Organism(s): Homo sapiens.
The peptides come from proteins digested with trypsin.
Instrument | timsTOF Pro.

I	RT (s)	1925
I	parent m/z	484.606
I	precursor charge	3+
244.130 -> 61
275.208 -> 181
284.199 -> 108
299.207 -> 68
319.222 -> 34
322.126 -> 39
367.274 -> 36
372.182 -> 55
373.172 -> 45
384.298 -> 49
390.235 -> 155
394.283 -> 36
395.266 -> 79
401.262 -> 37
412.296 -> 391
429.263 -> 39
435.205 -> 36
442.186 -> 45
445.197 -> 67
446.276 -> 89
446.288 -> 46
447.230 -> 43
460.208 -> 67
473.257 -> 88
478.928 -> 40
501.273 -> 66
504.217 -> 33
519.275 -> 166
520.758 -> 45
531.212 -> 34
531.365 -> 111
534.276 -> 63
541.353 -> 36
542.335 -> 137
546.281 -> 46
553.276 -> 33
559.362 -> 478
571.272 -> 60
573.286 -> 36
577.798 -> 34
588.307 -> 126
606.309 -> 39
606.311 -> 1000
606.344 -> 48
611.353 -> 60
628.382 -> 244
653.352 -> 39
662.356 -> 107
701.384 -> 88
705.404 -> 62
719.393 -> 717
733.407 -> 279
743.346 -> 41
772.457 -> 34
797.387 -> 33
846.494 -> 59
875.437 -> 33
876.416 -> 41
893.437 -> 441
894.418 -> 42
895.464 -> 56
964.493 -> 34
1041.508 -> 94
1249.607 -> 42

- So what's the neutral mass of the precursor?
  1450.796 Da, where the mass equals 3 times (m/z − 1.00728).

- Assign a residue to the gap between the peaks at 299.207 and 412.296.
  Peak-to-peak difference 113.089; matches leucine or isoleucine (L/I), residue mass 113.084.

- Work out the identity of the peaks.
  275.208 y2 +KK, 390.235 y3 +D, 519.275 y4 +E, 606.309 y5 +S, 719.393 y6 +L, 893.437 y7 +C[+71.0371], 447.230 y7^2, 520.758 y8^2 +F, 662.356 y11^2 +AVL, 299.207 b3 +KAV, 412.296 b4 +L, 559.362 b5 +F, 733.407 b6 +C[+71.0371], 846.494 b7 +L, 653.352 b11^2, 501.273 y4-H2O, 588.307 y5-H2O, 701.384 y6-H2O, 875.437 y7-H2O, 876.416 y7-NH3, 394.283 b4-H2O, 395.266 b4-NH3, 541.353 b5-H2O, 542.335 b5-NH3, 384.298 a4, 531.365 a5, 478.928 precursor-NH3^3, 244.130 internal DK, 284.199 internal AVL, 373.172 internal EDK, 435.205 internal LFC[+71.0371], 445.197 internal LSED, 460.208 internal SEDK, 504.217 internal C[+71.0371]LSE, 534.276 internal VLFC[+71.0371]

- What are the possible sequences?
  KAVLFC[+71.0371]LSEDKK
Conf.: almost certain

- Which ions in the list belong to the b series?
  b3, b4, b5, b6, b7 and b11.

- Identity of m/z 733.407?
  The peak at m/z 733.407 is b6: the first 6 residues (KAVLFC), charge 1+.

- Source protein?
  Cofilin-1 (CFL1, P23528), residues 34 to 45.

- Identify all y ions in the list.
  y2, y3, y4, y5, y6, y7, y8 and y11.